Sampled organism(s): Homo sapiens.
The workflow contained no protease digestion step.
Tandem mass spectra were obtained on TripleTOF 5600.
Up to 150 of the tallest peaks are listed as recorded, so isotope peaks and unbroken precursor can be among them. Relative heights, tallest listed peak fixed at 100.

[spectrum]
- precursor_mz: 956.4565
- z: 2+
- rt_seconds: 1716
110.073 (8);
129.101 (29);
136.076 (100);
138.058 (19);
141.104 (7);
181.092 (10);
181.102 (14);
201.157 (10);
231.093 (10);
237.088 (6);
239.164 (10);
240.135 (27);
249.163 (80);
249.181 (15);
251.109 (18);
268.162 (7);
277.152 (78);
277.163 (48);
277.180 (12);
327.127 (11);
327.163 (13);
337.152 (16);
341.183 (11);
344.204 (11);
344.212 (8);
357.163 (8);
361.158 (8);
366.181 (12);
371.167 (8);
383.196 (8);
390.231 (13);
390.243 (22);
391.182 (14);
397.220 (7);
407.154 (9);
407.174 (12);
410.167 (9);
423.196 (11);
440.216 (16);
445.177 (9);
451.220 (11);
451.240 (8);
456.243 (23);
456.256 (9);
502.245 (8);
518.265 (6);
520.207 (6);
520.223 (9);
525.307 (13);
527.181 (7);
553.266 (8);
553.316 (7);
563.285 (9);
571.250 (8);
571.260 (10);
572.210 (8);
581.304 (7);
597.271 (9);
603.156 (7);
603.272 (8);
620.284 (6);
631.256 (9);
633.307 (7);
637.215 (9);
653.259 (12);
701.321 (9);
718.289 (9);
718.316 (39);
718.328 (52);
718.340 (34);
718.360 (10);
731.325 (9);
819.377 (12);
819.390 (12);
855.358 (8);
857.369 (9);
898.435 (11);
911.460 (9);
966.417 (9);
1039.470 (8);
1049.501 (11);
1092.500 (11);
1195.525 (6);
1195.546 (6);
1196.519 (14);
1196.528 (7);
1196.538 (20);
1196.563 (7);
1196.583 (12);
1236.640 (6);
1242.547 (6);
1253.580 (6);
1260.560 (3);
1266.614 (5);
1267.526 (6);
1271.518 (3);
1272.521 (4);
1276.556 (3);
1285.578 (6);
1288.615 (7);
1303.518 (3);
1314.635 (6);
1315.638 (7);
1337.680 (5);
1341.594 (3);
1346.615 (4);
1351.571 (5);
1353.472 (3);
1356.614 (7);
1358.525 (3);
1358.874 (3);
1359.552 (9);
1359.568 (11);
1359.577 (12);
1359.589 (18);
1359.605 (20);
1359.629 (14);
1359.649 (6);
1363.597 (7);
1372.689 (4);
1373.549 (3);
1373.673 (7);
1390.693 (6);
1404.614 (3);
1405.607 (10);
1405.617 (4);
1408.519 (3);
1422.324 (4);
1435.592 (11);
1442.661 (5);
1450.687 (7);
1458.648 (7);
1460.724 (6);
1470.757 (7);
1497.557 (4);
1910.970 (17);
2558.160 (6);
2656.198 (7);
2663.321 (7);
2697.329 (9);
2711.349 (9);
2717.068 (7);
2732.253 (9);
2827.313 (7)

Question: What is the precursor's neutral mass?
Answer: In daltons, 1910.898, from (m/z − 1.00728) × 2.

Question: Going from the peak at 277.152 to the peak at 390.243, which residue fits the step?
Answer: The spacing comes out at 113.091. That corresponds to leucine or isoleucine (L/I), residue mass 113.084.

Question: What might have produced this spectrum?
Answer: YLLYYTEFTPTEKDE, very strong, 99%

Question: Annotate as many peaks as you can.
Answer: immonium Y at 136.08; a(2) at 249.16; b(2) at 277.15; y(6) at 718.33; internal-PTEK at 456.24; b(3) at 390.24; y(11) at 1359.59; internal-LYY at 440.22; y(3) at 391.18; y(7) at 819.38; y(4) at 520.22; y(5)-H2O at 603.27; y(10) at 1196.53; y(11)-H2O at 1341.59

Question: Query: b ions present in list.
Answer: b2 and b3.

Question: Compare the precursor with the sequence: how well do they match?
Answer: The error is +8.3 ppm, given a calculated m/z of 956.4486.

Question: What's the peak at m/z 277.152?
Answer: At m/z 277.152 the ion is b(2), which denotes the first 2 residues (YL), charge 1+.

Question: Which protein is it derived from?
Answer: Beta-2-microglobulin (B2M, P61769), residues 83 to 97.